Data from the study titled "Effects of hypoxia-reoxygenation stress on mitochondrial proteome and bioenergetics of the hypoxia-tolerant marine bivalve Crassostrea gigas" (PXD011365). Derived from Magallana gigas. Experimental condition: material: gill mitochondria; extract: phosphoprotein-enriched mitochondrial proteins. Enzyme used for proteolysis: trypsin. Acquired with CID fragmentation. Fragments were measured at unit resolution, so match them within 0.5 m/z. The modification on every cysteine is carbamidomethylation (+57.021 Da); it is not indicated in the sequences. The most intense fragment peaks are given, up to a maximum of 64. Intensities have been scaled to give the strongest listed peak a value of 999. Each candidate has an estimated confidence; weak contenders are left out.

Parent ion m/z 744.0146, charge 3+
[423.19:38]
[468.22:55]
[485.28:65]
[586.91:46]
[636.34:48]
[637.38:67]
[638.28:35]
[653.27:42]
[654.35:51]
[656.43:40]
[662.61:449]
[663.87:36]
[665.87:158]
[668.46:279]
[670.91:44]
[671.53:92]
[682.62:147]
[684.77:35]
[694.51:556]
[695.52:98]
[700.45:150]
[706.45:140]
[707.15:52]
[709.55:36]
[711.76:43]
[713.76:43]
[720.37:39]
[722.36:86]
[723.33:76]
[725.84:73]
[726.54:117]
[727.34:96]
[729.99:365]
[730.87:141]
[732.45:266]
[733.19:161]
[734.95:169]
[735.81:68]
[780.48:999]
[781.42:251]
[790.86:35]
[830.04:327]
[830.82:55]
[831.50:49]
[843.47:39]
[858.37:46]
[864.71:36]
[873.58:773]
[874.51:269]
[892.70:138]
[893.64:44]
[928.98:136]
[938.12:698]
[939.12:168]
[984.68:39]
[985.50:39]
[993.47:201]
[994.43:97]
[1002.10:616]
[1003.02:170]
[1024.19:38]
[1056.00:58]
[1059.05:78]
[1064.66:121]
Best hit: LNQESVTAGGTSNIEHDNSTR, secure, 99%
Mods: none; Error: -1.7 ppm; Explained intensity: 56%; From protein: Proline dehydrogenase (A0A8W8JPY7); Protein's organism: Magallana gigas; Residues the ladder does not order: S12-I14, E15-R21
Peaks accounted for: 468.22: b4-NH3; 485.28: b4; 586.91: y10^2; 637.38: y11^2; 654.35: b6-NH3; 665.87: y12^2; 668.46: y19^3; 671.53: b6; 694.51: y13^2; 706.45: y20^3; 729.99: y14^2; 780.48: y15^2; 830.04: y16^2; 843.47: b8; 858.37: y7; 873.58: y17^2; 928.98: y18-H2O^2; 938.12: y18^2; 1002.10: y19^2; 1059.05: y20^2